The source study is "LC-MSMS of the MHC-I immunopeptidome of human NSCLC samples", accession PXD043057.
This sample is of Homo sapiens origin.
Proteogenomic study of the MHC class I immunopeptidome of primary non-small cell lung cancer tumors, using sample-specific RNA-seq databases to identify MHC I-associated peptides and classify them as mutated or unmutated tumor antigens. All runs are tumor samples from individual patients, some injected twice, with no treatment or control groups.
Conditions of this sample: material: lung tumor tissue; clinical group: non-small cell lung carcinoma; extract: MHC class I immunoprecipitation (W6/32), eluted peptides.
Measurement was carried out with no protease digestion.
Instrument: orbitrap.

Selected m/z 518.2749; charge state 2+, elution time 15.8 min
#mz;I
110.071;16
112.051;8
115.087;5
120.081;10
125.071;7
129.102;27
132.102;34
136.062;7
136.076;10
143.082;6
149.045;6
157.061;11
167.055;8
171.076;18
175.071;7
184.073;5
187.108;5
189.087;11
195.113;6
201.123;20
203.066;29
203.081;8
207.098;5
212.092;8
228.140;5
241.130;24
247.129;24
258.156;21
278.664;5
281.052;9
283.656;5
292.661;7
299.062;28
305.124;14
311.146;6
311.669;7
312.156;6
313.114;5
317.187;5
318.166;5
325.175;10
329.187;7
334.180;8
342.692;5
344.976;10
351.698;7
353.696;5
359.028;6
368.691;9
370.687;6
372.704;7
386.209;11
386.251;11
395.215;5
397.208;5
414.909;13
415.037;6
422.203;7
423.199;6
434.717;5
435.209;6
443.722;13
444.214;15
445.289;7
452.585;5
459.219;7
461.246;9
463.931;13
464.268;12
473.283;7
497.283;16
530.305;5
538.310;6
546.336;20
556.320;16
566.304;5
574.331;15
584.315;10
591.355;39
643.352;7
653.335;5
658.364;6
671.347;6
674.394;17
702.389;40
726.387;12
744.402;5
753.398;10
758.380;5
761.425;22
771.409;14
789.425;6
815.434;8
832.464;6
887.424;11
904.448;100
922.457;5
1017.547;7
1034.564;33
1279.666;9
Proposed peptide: TRKSTQSDL (very strong, 99%)
Modified residues: none
Chemical formula: C41H74N14O17
Monoisotopic mass: 1034.5356 Da
Explained intensity: 38%
Bond coverage: 7 of 8
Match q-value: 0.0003
Source protein: 52 kDa repressor of the inhibitor of the protein kinase (THAP12, O43422)
Organism: Homo sapiens
Stretches of unproven order: T1-R2
Peak assignments: 904.45 = b8; 702.39 = b6; 132.10 = y1; 247.13 = y2; 241.13 = b2-NH3; 761.43 = a7; 258.16 = b2; 546.34 = a5; 674.39 = a6; 556.32 = b5-H2O; 574.33 = b5; 771.41 = b7-H2O; 443.72 = b8-H2O++; 887.42 = b8-NH3; 386.21 = b7-H2O++; 386.25 = b3; 473.28 = b4; 351.70 = b6++; 445.29 = a4; 789.43 = b7; 278.66 = b5-H2O++; 395.22 = b7++; 342.69 = b6-H2O++; 228.14 = b4-H2O++